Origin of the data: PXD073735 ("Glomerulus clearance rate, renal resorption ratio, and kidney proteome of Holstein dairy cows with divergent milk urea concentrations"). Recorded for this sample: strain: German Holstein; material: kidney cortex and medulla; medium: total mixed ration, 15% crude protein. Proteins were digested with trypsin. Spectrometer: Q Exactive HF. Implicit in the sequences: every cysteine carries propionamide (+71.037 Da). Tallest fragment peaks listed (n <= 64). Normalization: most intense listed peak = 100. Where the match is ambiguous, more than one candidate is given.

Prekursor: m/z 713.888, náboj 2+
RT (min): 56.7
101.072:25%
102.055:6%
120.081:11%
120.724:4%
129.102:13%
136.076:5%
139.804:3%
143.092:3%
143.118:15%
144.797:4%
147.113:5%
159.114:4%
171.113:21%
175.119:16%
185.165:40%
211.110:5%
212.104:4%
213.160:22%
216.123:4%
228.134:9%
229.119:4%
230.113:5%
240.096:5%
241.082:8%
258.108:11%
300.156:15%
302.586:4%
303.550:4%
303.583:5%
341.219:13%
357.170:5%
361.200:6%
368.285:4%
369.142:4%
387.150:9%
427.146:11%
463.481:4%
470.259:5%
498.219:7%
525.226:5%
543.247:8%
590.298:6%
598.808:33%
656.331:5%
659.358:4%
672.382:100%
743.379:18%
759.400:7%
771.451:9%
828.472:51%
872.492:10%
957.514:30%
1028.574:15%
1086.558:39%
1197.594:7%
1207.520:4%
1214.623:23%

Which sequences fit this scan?
  IVQEEGVPTLWR (prob. 99%)

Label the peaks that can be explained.
y5 672.382 | y7 828.472 | a2 185.165 | y9 1086.558 | y10-18(2+) 598.808 | y8 957.514 | imm(Q) 101.072 | y10 1214.623 | b2 213.160 | y1 175.119 | b3 341.219 | int(QE) 258.108 | y6 771.451 | int(VQ) 228.134 | int(QEE) 387.150 | y10-17 1197.594 | y2 361.200 | imm(E) 102.055 | b4 470.259 | int(QE-18) 240.096 | b6 656.331 | int(QE-28) 230.113 | int(QEE-18) 369.142

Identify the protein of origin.
Mitochondrial 2-oxoglutarate/malate carrier protein (SLC25A11, P22292), residues 171 to 182.

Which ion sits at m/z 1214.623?
At m/z 1214.623 the ion is y10, which denotes the last 10 residues (QEEGVPTLWR), charge 1+.

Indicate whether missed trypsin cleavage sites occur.
No.

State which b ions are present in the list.
b2, b3, b4 and b6.